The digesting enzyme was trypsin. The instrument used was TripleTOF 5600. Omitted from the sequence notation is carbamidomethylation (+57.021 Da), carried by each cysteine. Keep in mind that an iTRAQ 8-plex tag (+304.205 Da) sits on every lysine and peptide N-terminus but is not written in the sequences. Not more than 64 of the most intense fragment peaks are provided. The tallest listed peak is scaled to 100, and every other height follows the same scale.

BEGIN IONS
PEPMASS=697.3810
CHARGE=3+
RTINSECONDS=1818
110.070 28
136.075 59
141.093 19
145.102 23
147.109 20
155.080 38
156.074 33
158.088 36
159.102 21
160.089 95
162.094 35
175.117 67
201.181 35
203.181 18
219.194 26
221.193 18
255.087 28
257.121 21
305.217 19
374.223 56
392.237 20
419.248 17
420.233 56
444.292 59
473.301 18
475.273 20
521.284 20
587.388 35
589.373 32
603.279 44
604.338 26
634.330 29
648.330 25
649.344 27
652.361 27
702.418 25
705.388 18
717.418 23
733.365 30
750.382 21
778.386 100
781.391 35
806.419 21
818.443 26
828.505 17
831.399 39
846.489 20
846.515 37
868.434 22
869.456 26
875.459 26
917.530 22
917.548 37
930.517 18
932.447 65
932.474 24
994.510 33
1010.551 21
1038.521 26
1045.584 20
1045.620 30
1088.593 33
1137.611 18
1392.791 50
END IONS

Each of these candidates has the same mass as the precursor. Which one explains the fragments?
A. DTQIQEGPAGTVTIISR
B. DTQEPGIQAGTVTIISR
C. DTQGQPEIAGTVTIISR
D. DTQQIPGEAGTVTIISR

Candidate B, DTQEPGIQAGTVTIISR. The number of matched b and y ions is 7 for A, 11 for B, 7 for C and 7 for D.

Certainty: 99%
Ions assigned: y1 = 175.117, internal QAG = 257.121, b1 = 420.233, b2 = 521.284, y5 = 589.373, b3 = 649.344, b4 = 778.386, y8-H2O = 828.505, y8 = 846.515, b5 = 875.459, y9 = 917.548, b6 = 932.474, y10 = 1045.584